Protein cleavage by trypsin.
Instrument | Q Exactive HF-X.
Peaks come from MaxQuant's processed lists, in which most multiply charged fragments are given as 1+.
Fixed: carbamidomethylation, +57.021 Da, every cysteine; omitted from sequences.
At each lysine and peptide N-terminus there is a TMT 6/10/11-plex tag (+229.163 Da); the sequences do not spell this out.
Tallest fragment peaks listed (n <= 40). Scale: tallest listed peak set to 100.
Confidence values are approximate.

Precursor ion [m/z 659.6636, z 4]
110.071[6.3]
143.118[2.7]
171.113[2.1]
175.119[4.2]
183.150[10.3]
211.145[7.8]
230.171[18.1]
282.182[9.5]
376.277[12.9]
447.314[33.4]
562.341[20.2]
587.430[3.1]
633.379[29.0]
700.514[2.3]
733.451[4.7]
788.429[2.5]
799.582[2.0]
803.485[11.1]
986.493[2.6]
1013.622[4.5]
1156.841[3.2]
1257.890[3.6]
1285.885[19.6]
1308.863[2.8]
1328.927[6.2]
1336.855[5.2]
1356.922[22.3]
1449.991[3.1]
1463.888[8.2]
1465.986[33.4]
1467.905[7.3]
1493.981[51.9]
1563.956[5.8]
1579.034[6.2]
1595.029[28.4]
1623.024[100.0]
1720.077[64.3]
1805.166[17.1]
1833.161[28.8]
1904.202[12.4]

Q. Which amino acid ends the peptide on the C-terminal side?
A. Lysine, K.

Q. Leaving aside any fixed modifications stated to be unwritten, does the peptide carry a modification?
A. No, none to report.

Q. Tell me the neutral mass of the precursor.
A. 2634.625 Da, where the mass equals 4 times (m/z − 1.00728).

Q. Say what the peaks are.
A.
376.277,y1 +K
447.314,y2 +A
562.341,y3 +D
633.379,y4 +A
803.485,y6 +AV
1013.622,y8 +PL
587.430,b1 +K
700.514,b2 +I
799.582,b3 +V
1156.841,b4 +K
1285.885,b5 +E
1356.922,b6 +A
1493.981,b7 +H
1623.024,b8 +E
1720.077,b9 +P
1833.161,b10 +L
1904.202,b11 +A
1257.890,a5
1328.927,a6
1465.986,a7
1595.029,a8
1805.166,a10
143.118,internal-AV-CO
171.113,internal-AV
183.150,internal-PL-CO
211.145,internal-PL
282.182,internal-PLA
110.071,imm(H)
230.171,whole tag

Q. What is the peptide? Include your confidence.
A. KIVKEAHEPLAVADAK (firm)

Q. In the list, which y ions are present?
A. y1, y2, y3, y4, y6 and y8.